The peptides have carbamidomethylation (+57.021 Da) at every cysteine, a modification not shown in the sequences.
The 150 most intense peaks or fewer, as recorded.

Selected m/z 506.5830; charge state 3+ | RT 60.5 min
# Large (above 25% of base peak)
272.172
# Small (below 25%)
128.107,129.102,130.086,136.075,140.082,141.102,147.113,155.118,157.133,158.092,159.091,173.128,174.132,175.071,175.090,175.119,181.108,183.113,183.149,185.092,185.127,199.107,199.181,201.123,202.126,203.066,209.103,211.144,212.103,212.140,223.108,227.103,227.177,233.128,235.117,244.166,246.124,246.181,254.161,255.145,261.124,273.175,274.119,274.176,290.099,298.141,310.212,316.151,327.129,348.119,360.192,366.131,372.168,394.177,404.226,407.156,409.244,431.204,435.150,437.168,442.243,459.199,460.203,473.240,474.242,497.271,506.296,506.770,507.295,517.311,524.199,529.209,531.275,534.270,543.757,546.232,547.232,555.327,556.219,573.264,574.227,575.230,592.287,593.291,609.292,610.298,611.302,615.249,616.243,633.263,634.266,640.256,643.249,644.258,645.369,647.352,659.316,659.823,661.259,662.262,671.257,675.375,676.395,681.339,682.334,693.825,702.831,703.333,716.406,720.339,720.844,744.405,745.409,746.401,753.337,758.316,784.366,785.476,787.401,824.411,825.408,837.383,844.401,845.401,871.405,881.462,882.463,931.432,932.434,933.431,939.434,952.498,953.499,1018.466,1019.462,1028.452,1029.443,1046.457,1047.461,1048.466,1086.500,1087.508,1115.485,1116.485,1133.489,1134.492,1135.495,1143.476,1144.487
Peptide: LSDSYAHPLFDPR
Certainty: 99%
Modified residues: none | Formula: C69H100N18O21 | Mass error: -2.5 ppm | Observed mass: 1516.727 Da | Order not shown by the fragments: S4-Y5, F10-D11
Fragment annotation: 136.075 immonium Y | 158.092 y1-NH3 | 173.128 a2 | 174.132 a2 isotope | 175.071 int(SD-CO) | 175.119 y1 | 181.108 int(AH-CO) | 183.113 b2-H2O | 183.149 int(PL-CO) | 201.123 b2 | 202.126 b2 isotope | 203.066 int(SD) | 209.103 int(AH) | 211.144 int(PL) | 235.117 int(HP) | 254.161 y2-H2O | 255.145 y2-NH3 | 272.172 y2 | 273.175 y2 isotope | 274.176 y2 2nd isotope | 290.099 int(SDS) | 298.141 b3-H2O | 316.151 b3 | 348.119 int(DSY-H2O) | 366.131 int(DSY) | 372.168 int(YAH) | 437.168 int(DSYA) | 459.199 int(SYAH) | 460.203 int(SYAH) isotope | 473.240 int(PLFD) | 474.242 int(PLFD) isotope | 534.270 y4 | 647.352 y5 | 659.316 y11^2 | 659.823 y11^2 isotope | 693.825 y12-H2O^2 | 702.831 y12^2 | 703.333 y12^2 isotope | 744.405 y6 | 745.409 y6 isotope | 881.462 y7 | 882.463 y7 isotope | 952.498 y8 | 953.499 y8 isotope

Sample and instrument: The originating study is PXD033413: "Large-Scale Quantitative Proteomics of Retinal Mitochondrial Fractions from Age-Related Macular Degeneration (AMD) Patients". The sample was taken from Homo sapiens. Experimental condition: material: retinal pigment epithelium, organelle-enriched fraction; clinical group: early AMD (Minnesota Grading System stage 2). The proteins underwent trypsin digestion. Analysis was carried out on Orbitrap Fusion Lumos.